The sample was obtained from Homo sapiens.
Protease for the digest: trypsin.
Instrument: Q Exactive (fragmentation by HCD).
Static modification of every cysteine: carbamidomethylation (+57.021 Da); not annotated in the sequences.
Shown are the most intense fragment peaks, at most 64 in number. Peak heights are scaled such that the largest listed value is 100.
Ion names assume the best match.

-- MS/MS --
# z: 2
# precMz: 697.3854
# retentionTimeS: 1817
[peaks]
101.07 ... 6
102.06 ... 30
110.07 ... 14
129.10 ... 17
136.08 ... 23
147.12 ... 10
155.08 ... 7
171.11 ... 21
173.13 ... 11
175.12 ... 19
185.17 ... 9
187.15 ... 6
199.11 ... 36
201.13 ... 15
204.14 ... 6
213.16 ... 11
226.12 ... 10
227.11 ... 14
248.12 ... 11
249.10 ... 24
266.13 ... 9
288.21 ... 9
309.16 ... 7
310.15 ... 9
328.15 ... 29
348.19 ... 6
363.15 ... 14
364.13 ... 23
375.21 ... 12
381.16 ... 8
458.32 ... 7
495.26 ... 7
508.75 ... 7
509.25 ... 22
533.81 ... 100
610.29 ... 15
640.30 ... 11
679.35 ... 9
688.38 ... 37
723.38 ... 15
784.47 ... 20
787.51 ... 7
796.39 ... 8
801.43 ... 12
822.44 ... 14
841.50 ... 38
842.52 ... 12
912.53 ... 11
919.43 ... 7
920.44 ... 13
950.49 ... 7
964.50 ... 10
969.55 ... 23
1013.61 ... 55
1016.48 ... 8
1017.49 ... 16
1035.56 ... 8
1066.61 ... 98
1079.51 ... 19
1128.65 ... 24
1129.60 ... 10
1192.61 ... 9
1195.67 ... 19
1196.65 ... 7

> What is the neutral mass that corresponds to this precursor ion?
(m/z − 1.00728) × 2 = 1392.756 Da.

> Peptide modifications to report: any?
Negative.

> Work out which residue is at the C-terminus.
R, that is, arginine.

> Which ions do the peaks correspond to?
175.12 y1 +R | 288.21 y2 +L | 458.32 y4 +GL | 784.47 y7 +PTQ | 841.50 y8 +G | 912.53 y9 +A | 969.55 y10 +G | 1066.61 y11 +P | 533.81 y11^2+ | 1195.67 y12 +E | 199.11 b2 +TP | 328.15 b3 +E | 610.29 b7 | 310.15 b3-18 | 919.43 b10-17 | 171.11 a2 | 688.38 precursor-18^2+ | 155.08 int. PG | 226.12 int. PGA | 227.11 int. PE | 101.07 Imm-Q | 102.06 Imm-E

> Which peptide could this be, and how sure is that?
TPEPGAGPTQGLLR
ID confidence: 0.99

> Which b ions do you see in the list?
b2, b3 and b7.

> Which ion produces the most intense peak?
Identity of m/z 533.81: y11^2+ - the last 11 residues (PGAGPTQGLLR), charge 2+.